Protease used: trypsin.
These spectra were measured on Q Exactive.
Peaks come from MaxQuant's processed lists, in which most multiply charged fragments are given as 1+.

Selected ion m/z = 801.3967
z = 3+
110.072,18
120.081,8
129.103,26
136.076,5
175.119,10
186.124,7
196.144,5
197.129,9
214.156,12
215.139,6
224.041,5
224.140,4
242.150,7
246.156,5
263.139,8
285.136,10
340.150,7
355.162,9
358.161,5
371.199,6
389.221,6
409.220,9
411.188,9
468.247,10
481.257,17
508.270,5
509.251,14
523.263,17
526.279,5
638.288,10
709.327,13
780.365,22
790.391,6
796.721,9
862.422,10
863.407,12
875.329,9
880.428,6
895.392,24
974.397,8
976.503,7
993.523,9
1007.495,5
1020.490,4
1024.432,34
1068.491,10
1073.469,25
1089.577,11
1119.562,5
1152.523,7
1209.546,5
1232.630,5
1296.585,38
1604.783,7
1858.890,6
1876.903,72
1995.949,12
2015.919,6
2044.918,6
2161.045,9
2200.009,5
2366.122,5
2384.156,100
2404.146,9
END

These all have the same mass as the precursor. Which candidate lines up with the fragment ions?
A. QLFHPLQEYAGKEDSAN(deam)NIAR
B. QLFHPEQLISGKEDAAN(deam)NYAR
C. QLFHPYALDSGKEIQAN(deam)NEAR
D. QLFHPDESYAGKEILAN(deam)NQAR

Candidate B. Matched fragment ions of the b and y series: 9 for A, 21 for B, 8 for C and 8 for D.

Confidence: confident
Peak annotations: 1876.903: y17, 1296.585: y12, 1024.432: y9, 895.392: y8, 780.365: y7, 110.072: immonium H, 523.263: y4, 509.251: b4-NH3, 709.327: y6, 1995.949: y18-H2O, 863.407: b7-NH3, 214.156: a2, 1089.577: b9-NH3, 638.288: y5, 862.422: b7-H2O, 175.119: y1, 285.136: internal FH, 468.247: internal PEQL, 993.523: b8, 355.162: y6++, 2161.045: y19, 409.220: y3, 120.081: immonium F, 1152.523: y10, 976.503: b8-NH3, 186.124: internal GK, 242.150: b2, 1858.890: y17-H2O, 880.428: b7, 389.221: b3, 1209.546: y11, 1007.495: y18++, 508.270: b4-H2O, 246.156: y2, 526.279: b4, 136.076: immonium Y, 1232.630: b11-H2O, 224.140: b2-H2O